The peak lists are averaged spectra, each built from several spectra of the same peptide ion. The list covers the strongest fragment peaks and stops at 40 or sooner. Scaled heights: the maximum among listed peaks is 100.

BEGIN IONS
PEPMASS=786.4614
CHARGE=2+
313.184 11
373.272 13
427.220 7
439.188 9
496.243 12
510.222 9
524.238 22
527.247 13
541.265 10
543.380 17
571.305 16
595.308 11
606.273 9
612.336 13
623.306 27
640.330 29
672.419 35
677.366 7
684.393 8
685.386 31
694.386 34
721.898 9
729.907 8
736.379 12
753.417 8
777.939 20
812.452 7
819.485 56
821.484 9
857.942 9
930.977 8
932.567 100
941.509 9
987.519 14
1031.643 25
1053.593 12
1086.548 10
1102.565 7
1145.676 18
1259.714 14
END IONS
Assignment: LAQNNVLFEGILLK
Confidence: near certain, 99%
PTMs: none
Explained intensity: 74%
Order not shown by the fragments: L12-K14
What each peak is: 932.57 (y8) | 819.49 (y7) | 672.42 (y6) | 694.39 (y12^2) | 685.39 (y12-H2O^2) | 640.33 (b6) | 623.31 (b6-NH3) | 1031.64 (y9) | 524.24 (b5-NH3) | 777.94 (parent-NH3^2) | 1145.68 (y10) | 543.38 (y5) | 1259.71 (y11) | 612.34 (a6) | 373.27 (y3) | 736.38 (b7-NH3) | 313.18 (b3) | 1086.55 (b10) | 541.27 (b5) | 729.91 (y13^2) | 753.42 (b7) | 427.22 (b4)

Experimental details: Biological source: Zea mays. Fragmentation mode: CID.